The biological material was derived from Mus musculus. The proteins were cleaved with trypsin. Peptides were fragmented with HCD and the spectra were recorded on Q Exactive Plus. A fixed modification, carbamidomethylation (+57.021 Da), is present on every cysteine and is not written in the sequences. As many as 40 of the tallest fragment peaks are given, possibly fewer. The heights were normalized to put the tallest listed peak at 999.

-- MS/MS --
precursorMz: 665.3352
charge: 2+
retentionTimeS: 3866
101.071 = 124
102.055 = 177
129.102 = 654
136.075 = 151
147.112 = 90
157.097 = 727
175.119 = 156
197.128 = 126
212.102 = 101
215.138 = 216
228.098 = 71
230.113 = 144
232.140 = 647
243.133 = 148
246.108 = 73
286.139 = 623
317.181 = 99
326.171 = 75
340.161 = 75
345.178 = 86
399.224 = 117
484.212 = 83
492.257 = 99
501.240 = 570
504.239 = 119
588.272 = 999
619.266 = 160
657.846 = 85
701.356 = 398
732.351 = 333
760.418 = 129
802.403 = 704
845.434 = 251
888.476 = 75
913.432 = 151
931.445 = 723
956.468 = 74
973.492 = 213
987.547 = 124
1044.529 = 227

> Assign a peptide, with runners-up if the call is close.
* GVEIETISPGDGR (secure)

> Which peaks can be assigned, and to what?
102.055 = imm(E), 129.102 = a2, 157.097 = b2, 175.119 = y1, 197.128 = TI-H2O internal, 215.138 = TI internal, 232.140 = y2, 243.133 = EI internal, 286.139 = b3, 399.224 = b4, 484.212 = y5-NH3, 501.240 = y5, 588.272 = y6, 701.356 = y7, 802.403 = y8, 913.432 = y9-H2O, 931.445 = y9, 1044.529 = y10
Further peaks fit a co-eluting peptide: GATQQILDEAER (2+), giving 230.113 = b3, 504.239 = y4, 619.266 = y5, 732.351 = y6, 845.434 = y7, 956.468 = b9, 973.492 = y8